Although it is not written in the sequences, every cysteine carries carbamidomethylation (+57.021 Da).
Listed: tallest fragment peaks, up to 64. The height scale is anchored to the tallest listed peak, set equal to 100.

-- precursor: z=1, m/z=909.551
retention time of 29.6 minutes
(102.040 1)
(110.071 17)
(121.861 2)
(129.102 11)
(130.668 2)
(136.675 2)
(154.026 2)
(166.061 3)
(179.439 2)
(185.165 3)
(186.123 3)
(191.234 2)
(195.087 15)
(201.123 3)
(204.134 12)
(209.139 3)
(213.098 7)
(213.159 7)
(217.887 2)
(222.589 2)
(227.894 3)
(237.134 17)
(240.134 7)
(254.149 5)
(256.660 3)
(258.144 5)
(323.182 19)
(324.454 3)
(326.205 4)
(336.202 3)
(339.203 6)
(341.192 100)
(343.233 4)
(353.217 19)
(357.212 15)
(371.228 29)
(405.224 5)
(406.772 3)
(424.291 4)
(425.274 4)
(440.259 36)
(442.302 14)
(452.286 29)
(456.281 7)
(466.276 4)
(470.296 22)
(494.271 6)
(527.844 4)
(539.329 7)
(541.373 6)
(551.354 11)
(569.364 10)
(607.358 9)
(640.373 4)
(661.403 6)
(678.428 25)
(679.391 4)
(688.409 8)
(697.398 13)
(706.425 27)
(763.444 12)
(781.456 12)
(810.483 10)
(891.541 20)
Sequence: VLGTVVHGK
Estimated probability: 0.99
PTMs: none
Calculated mass: 908.5444 Da
Intensity explained: 83%
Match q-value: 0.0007
Protein: Mitochondrial carrier homolog 2 (MTCH2, Q9Y6C9)
Taxon: Homo sapiens
Observed mass: 908.544 Da
Order not fixed by the main ion series: none
Explained peaks: 110.07 -> Imm-H; 129.10 -> y1-H2O+; 185.17 -> a2+; 186.12 -> y2-H2O+; 195.09 -> int(HG); 201.12 -> int(TV); 204.13 -> y2+; 209.14 -> int(VH-CO); 213.16 -> b2+; 237.13 -> int(VH); 240.13 -> int(GTV-H2O); 258.14 -> int(GTV); 323.18 -> y3-H2O+; 336.20 -> int(VVH); 341.19 -> y3+; 343.23 -> a4+; 353.22 -> b4-H2O+; 357.21 -> int(GTVV); 371.23 -> b4+; 440.26 -> y4+; 442.30 -> a5+; 452.29 -> b5-H2O+; 470.30 -> b5+; 539.33 -> y5+; 541.37 -> a6+; 551.35 -> b6-H2O+; 569.36 -> b6+; 640.37 -> y6+; 678.43 -> a7+; 679.39 -> y7-H2O+; 688.41 -> b7-H2O+; 697.40 -> y7+; 706.43 -> b7+; 763.44 -> b8+; 810.48 -> y8+; 891.54 -> precursor-H2O+

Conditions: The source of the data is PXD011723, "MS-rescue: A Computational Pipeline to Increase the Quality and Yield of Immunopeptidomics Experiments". The sample comes from Homo sapiens. The spectra come from peptides that were not subjected to protease digestion. These spectra were measured on Orbitrap Fusion Lumos.